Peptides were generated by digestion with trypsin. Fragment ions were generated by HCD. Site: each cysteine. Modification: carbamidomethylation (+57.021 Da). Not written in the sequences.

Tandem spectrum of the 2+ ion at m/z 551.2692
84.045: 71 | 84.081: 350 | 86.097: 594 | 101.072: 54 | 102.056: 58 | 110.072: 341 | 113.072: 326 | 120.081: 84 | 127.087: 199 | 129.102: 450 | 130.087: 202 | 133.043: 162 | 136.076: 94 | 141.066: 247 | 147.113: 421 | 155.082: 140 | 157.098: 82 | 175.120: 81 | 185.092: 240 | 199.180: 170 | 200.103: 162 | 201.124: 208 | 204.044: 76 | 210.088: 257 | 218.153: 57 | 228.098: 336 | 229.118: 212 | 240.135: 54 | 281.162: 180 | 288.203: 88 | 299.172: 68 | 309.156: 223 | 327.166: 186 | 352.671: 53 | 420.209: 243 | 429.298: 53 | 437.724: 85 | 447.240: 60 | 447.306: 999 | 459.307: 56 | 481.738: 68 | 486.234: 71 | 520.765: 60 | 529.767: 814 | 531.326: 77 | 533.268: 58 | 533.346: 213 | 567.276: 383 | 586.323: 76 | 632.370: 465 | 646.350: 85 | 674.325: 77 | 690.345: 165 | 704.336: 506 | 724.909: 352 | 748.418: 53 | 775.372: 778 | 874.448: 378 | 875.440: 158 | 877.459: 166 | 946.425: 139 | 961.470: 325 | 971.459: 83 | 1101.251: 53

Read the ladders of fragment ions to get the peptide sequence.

With m/z 551.2692 and charge 2+, the precursor has a neutral mass of 1100.524 Da.

The y ladder begins at 19.018 (water plus a proton) and is read from the C-terminus:
y1 147.113: +128.095 = K
y(n) 420.209: +273.096 = a gap that fits C(+57.02) + L/I, or S + W (order open)
y(n) 567.276: +147.067 = F
y(n) 704.336: +137.060 = H
y(n) 775.372: +71.036 = A
y(n) 874.448: +99.076 = V
y(n) 961.470: +87.022 = S
Remaining mass between the last y ion and MH+: 140.06 = P with the terminal +43.01

Reading from the N-terminal end, the b series starts at a proton (1.007):
b1 141.066: +140.059 = P with the terminal +43.01
b2 228.098: +87.032 = S
b3 327.166: +99.068 = V

Putting the steps together: (carb)-PSVAHF<gap 273.096>K. This is not a full sequence.

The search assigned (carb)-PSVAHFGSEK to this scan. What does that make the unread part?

Gap 273.096 -> GSE (273.096)
The peptide's calculated mass is 1100.525 Da.

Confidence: near certain, 99%
What each peak is:
  84.045 imm E-H2O
  84.081 imm K-NH3
  102.056 imm E
  110.072 imm H
  113.072 a1
  120.081 imm F
  129.102 y1-H2O
  130.087 y1-NH3
  141.066 b1
  147.113 y1
  200.103 a2
  210.088 b2-H2O
  228.098 b2
  299.172 a3
  309.156 b3-H2O
  327.166 b3
  352.671 y6²⁺
  420.209 y4
  437.724 y8²⁺
  567.276 y5
  704.336 y6
  775.372 y7
  874.448 y8
  961.470 y9